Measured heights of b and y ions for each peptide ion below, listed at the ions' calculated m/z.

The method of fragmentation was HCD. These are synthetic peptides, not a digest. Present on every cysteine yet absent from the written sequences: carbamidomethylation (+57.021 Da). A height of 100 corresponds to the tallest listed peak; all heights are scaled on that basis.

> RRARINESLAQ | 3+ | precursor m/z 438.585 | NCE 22
147.0764 27 y1
157.1084 1 b2^2+
218.1135 8 y2
384.2410 1 b6^2+
418.2296 1 y4
448.7623 2 b7^2+
492.2783 2 b8^2+
548.8203 31 b9^2+
584.3389 100 b10^2+

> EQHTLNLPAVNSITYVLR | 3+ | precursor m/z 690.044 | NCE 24
175.1190 6 y1
288.2030 7 y2
326.1949 2 y5^2+
362.1747 2 b6^2+
382.7369 1 y6^2+
387.2714 9 y3
395.1674 3 b3
418.7167 9 b7^2+
467.2431 19 b8^2+
483.2744 6 y8^2+
496.2150 2 b4
502.7616 45 b9^2+
532.8086 5 y9^2+
550.3348 28 y4
552.2958 25 b10^2+
609.3173 8 b11^2+
616.8535 54 y11^2+
651.3824 100 y5
652.8333 30 b12^2+
673.3956 5 y12^2+
709.3754 4 b13^2+
723.3420 17 b6
759.8992 5 b14^2+
764.4665 38 y6
836.4261 69 b7
841.4308 2 b15^2+
851.4985 43 y7
906.0123 2 y16^2+
965.5414 76 y8
1004.5160 35 b9
1064.6099 15 y9
1103.5844 16 b10
1135.6470 8 y10
1217.6273 3 b11
1232.6997 11 y11
1304.6593 2 b12

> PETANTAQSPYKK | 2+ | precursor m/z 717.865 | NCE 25
147.1128 21 y1
227.1026 74 b2
275.2078 15 y2
328.1503 40 b3
399.1874 26 b4
438.2711 2 y3
513.2303 23 b5
535.3239 43 y4
554.2933 2 y10^2+
604.8171 100 y11^2+
614.2780 13 b6
622.3559 45 y5
669.3384 37 y12^2+
685.3151 14 b7
750.4145 20 y6
813.3737 16 b8
821.4516 44 y7
900.4058 21 b9
922.4993 35 y8
1036.5422 50 y9
1107.5793 38 y10
1160.5219 17 b11
1208.6270 74 y11
1288.6168 17 b12
1337.6696 11 y12

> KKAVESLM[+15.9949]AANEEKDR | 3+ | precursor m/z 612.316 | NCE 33
129.1022 78 b2^2+
175.1190 36 y1
257.1972 21 b2
290.1459 10 y2
322.1923 2 b6^2+
328.2343 7 b3
338.6667 3 y5^2+
378.7343 9 b7^2+
395.6881 15 y6^2+
418.2408 18 y3
427.3027 8 b4
431.2067 14 y7^2+
452.2520 17 b8^2+
466.7253 11 y8^2+
487.7706 15 b9^2+
523.2892 5 b10^2+
540.2429 19 y9^2+
547.2834 24 y4
556.3453 8 b5
596.7850 6 y10^2+
640.3010 16 y11^2+
643.3774 9 b6
644.8319 4 b12^2+
676.3260 23 y5
704.8223 17 y12^2+
754.3565 15 y13^2+
756.4614 18 b7
789.8751 50 y14^2+
790.3690 100 y6
830.9142 3 b15^2+
853.9225 33 y15^2+
861.4061 37 y7
903.4968 5 b8
932.4432 41 y8
974.5339 3 b9
1079.4786 10 y9
1279.5947 2 y11

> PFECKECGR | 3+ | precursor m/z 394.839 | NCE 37
175.1190 90 y1
232.1404 33 y2
245.1284 22 b2
325.1580 15 y5^2+
392.1711 72 y3
405.1733 20 y6^2+
521.2137 100 y4
543.2288 14 y8^2+
649.3086 62 y5
809.3393 54 y6

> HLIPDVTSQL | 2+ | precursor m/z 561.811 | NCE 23
132.1019 10 y1
251.1503 13 b2
260.1605 49 y2
288.6606 1 b5^2+
338.1949 13 b6^2+
347.1925 28 y3
364.2343 44 b3
388.7187 93 b7^2+
432.2347 12 b8^2+
448.2402 16 y4
461.2871 1 b4
496.2640 15 b9^2+
547.3086 1 y5
576.3140 16 b5
675.3824 95 b6
759.3883 24 y7
776.4301 100 b7
863.4622 57 b8
872.4724 2 y8
991.5208 30 b9